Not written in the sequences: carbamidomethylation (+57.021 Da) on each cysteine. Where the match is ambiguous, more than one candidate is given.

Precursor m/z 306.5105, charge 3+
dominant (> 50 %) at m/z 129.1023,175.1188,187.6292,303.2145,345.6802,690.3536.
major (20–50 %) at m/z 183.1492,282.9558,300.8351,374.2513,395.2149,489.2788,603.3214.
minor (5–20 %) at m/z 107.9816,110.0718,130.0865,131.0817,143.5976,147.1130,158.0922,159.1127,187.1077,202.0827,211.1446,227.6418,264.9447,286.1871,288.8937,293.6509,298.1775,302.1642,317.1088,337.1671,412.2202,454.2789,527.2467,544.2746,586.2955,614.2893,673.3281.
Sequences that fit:
1) KVSNDAKR, 99%
Modifications: none
Elemental formula: C37H68N14O13
Mass error: +0.7 ppm
Share of listed intensity explained: 77%
Source protein: Protein disulfide-isomerase A4 (PDIA4, P13667)
Organism: Homo sapiens
Observed mass: 916.510 Da
Peak identities: y3 2+ = 187.63, y6 = 690.35, y6 2+ = 345.68, y1 = 175.12, y2 = 303.21, y7 2+ = 395.21, p-NH3 3+ = 300.84, y3 = 374.25, y5 = 603.32, y4 = 489.28, b5-NH3 = 527.25, internal-VS-CO = 159.11, y5 2+ = 302.16, y6-NH3 = 673.33, internal-VS = 187.11, y2-NH3 = 286.19, y6-NH3 2+ = 337.17, b4-NH3 = 412.22, y5-NH3 = 586.30, b5 = 544.27, b2-NH3 = 211.14, internal-SND = 317.11, internal-SN = 202.08, y2-NH3 2+ = 143.60, b3-NH3 = 298.18, y5-NH3 2+ = 293.65, y1-NH3 = 158.09

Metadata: Source organism: Homo sapiens. Recorded for this sample: strain: HCC1937; material: cells; extract: HLA class I bound peptides (immunoprecipitation); method: Q Exactive. Spectra were acquired by HCD fragmentation.